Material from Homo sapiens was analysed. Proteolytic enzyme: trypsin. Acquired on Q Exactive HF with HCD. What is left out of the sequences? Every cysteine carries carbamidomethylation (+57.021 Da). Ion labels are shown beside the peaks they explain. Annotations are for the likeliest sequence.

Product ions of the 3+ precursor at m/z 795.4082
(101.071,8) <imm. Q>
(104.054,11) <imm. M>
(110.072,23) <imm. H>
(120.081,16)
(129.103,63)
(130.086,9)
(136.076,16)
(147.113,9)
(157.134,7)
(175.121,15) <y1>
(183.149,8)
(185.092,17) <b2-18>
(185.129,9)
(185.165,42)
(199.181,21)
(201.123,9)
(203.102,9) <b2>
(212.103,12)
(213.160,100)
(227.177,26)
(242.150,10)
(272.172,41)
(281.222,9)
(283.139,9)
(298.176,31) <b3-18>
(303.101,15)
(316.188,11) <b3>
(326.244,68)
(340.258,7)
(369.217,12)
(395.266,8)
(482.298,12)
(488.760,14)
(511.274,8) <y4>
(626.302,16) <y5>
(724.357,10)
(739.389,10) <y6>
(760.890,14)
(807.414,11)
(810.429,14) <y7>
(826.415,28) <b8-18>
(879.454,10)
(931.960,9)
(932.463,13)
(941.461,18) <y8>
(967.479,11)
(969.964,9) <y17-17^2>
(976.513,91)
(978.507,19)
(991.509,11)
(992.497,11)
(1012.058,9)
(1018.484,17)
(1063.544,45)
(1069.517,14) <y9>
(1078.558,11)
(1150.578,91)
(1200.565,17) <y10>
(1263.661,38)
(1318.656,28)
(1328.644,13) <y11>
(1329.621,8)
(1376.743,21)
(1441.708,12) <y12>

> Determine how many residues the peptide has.
Residue count: 21.

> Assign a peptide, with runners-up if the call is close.
TTLLQTDAVLQMQMAIDQAHR [99%]
Likely interfering peptide: VLLLSSPGLEELYR (2+), giving b2 = 213.16 | b3 = 326.24 | y7 = 879.45 | y8 = 976.51 | y9 = 1063.54 | y10 = 1150.58 | y11 = 1263.66 | y12 = 1376.74